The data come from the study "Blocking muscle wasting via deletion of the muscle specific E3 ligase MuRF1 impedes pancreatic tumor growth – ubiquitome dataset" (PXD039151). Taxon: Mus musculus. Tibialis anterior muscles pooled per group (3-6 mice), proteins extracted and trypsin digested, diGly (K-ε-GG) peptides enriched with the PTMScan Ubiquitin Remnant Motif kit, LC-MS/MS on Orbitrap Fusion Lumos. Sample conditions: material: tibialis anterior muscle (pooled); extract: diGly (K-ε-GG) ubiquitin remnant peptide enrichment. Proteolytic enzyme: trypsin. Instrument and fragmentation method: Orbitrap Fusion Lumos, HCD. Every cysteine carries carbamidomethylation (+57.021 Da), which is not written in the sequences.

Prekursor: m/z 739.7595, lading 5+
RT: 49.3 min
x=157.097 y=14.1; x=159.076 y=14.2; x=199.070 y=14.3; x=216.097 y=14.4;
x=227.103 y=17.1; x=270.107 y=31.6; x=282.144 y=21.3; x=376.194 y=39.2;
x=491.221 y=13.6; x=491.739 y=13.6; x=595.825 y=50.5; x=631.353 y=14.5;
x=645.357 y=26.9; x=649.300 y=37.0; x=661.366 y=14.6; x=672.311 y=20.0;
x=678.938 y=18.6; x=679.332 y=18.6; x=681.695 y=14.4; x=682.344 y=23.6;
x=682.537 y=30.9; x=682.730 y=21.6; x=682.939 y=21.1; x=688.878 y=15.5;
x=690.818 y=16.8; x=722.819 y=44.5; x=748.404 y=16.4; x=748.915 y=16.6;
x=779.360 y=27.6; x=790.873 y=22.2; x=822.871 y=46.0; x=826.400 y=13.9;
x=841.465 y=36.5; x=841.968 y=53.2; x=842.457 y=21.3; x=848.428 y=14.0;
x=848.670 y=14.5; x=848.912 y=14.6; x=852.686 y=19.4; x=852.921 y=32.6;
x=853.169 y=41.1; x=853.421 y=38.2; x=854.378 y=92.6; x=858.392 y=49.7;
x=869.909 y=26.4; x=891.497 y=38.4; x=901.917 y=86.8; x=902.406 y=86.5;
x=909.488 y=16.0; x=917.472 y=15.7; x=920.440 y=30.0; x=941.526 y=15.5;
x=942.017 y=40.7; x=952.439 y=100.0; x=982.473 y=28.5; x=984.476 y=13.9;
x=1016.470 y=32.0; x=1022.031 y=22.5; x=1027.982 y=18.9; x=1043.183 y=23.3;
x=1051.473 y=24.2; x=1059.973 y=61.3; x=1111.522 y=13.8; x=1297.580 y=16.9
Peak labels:
376.194: y(4)
491.221: y(5) +D
854.378: y(8) +PEH
982.473: y(9) +K
491.739: y(9)++
1111.522: y(10) +E
1297.580: y(11) +W
649.300: y(11)++
722.819: y(12)++ +M[Oxidation]
779.360: y(13)++ +L
822.871: y(14)++ +S
858.392: y(15)++ +A
901.917: y(16)++ +S
952.439: y(17)++ +T
1016.470: y(18)++ +Q
1059.973: y(19)++ +S
159.076: b(2) +AS
631.353: b(13)++
690.818: y(12)-CH4SO++
790.873: y(14)-CH4SO++
826.400: y(15)-CH4SO++
869.909: y(16)-CH4SO++
920.440: y(17)-CH4SO++
1027.982: y(19)-CH4SO++
1051.473: y(19)-NH3++
270.107: b(3)-H2O
216.097: SQ internal
227.103: EP internal
282.144: PPS internal
Possible peptides:
- ASEPPSPPGKVTLTDVSQTSASLM[Oxidation]WEKPEHDGGSR	strong
Molecular formula: C157H248N44O57S
Precursor mass error: +0.8 ppm
Explained intensity: 52%
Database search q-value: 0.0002
Source protein: Titin (Ttn, A2ASS6)
Species: Mus musculus
Precursor neutral mass: 3693.761 Da
Residues whose order the peaks leave open: A1-S2, E3-L13, T14-V16, P28-H30, G32-R35